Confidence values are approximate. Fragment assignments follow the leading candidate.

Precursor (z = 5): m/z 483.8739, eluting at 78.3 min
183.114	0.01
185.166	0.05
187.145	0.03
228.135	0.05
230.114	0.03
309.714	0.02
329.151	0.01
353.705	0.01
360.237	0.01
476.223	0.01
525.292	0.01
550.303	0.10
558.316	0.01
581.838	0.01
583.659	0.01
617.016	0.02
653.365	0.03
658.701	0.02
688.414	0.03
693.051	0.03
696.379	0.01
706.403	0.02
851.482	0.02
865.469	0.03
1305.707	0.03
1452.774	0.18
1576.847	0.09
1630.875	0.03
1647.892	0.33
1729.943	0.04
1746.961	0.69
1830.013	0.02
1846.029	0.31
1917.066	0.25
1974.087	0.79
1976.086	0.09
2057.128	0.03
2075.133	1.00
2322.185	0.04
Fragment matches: 360.237 (y3 +RKG), 1576.847 (y13), 1647.892 (y14 +A), 1746.961 (y15 +V), 1846.029 (y16 +V), 1917.066 (y17 +A), 1974.087 (y18 +G), 658.701 (y18(3+)), 2075.133 (y19 +T), 228.135 (b3 +GAV), 1630.875 (y14-17), 1729.943 (y15-17), 865.469 (y15-17(2+)), 2057.128 (y19-18), 230.114 (int TGA)
Candidate: GAVITGAVVAAVMWRRKSSDRKG
Posterior probability: 0.90
Modifications: none
Elemental formula: C104H179N35O29S
Mass error: +0.1 ppm
Protein's organism: Homo sapiens
Neutral mass: 2414.333 Da
Residues the ladder does not order: G1-V3, A11-D20, R21-G23

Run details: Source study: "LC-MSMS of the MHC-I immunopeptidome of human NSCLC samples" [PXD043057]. organism=Homo sapiens. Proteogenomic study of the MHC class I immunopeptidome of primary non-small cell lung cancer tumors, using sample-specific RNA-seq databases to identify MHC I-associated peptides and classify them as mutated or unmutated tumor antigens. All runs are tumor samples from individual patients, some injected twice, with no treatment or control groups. Sample details: material: lung tumor tissue; clinical group: non-small cell lung carcinoma; extract: MHC class I immunoprecipitation (W6/32), eluted peptides. Protease digestion: not performed. Measured on orbitrap.